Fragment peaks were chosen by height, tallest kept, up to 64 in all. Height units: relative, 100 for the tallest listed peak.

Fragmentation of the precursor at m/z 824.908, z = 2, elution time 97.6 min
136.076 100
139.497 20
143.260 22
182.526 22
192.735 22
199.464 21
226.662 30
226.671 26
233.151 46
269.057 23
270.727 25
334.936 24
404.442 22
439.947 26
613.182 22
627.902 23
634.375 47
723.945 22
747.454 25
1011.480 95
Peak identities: y2 +TL 233.15; b3 +[+304.2071]-LDT 634.38; b4 +L 747.45; b6 +C[+45.9877]D 1011.48; imm. Y 136.08
Proposed peptide: [+304.2071]-LDTLC[+45.9877]DLYETL
Reliability: likely, 75%
Lower-ranked matches: another sequence or form, unlikely, 25%
Precursor neutral mass: 1647.801 Da

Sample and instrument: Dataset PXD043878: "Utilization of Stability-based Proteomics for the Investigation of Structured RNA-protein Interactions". The sample derives from Homo sapiens. Peptides were generated by digestion with trypsin. Note that the data were acquired on Orbitrap Exploris 480 with HCD fragmentation.